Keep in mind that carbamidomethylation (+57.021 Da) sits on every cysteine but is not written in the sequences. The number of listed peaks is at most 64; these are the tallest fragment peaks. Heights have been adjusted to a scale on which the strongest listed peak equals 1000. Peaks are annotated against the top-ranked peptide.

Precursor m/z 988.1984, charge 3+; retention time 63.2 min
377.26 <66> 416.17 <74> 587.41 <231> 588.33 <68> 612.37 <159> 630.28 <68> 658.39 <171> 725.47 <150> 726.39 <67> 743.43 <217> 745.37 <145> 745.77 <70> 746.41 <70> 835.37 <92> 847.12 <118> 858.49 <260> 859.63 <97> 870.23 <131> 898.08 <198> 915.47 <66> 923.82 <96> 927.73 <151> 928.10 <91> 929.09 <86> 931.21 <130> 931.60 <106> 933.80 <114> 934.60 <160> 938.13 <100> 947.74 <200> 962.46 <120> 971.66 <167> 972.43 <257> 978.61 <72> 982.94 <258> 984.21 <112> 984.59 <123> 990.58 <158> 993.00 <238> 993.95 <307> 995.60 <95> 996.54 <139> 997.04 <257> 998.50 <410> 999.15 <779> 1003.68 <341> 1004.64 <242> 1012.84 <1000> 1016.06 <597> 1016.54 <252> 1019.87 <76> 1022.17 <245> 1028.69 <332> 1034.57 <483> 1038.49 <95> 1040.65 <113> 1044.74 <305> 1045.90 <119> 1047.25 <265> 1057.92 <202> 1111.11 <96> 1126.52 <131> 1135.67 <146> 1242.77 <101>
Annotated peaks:
ion	m/z
y3	377.26
y5	587.41
y5 isotope	588.33
b7-H2O	612.37
b7	630.28
y6	658.39
b8-H2O	725.47
b8-H2O isotope	726.39
b8	743.43
y7	745.37
y8	858.49
b19-H2O^2+	931.21
y9	971.66
b20^2+	996.54
y12	1242.77
Top candidate: ISGGDVTIPGNFSSQFISALLISAPLTEK
How sure: probable, 90%
Mods: none | Calculated monoisotopic mass: 2961.5699 Da | Taxon: Nitrosopumilus maritimus | Residues the ladder does not order: I1-T7, P9-I17, S18-L20, P25-L26, T27-K29

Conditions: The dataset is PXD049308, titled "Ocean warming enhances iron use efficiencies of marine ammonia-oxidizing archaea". Organism: Nitrosopumilus maritimus SCM1. Recorded for this sample: strain: SCM1; material: whole cells; medium: trace metal clean medium with 1 mM ammonia. The digestion used trypsin. Instrument: Orbitrap Fusion. MS2 resolution: low (0.5 m/z tolerance).